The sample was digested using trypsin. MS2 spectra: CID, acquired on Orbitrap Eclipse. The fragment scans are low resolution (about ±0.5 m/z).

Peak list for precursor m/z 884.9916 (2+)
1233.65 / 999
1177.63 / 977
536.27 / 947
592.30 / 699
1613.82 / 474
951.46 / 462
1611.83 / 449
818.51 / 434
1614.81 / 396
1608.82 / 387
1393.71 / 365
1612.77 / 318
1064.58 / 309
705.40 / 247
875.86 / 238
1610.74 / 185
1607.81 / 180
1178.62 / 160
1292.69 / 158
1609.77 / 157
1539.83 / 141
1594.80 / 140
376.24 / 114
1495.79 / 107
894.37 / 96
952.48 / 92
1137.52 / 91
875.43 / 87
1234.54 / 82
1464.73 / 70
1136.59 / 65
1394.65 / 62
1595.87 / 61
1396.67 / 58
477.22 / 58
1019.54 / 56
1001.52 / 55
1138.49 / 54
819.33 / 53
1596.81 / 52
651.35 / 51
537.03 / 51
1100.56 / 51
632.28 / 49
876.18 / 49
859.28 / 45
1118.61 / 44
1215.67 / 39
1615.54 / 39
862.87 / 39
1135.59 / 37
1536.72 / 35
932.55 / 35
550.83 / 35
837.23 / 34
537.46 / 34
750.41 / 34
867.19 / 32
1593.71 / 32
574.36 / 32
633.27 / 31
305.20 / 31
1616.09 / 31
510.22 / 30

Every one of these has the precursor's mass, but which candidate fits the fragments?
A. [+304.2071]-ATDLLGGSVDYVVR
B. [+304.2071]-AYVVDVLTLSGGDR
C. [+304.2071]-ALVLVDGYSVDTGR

Best fit: A
How many b and y ions match? 23 for A, 7 for B and 4 for C.

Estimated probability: 99%
Peak labels: 536.27: y4, 651.35: y5, 750.41: y6, 894.37: y8, 951.46: y9, 1064.58: y10, 1177.63: y11, 1292.69: y12, 1393.71: y13, 376.24: b1, 477.22: b2, 592.30: b3, 705.40: b4, 818.51: b5, 875.43: b6, 932.55: b7, 1019.54: b8, 1118.61: b9, 1233.65: b10, 1396.67: b11, 1495.79: b12, 1594.80: b13, 574.36: b3-H2O, 1001.52: b8-H2O, 1100.56: b9-H2O, 1215.67: b10-H2O, 875.86: parent-H2O++, 952.48: y9 M+1, 1178.62: y11 M+1, 1234.54: b10 M+1, 1394.65: y13 M+1, 1595.87: b13 M+1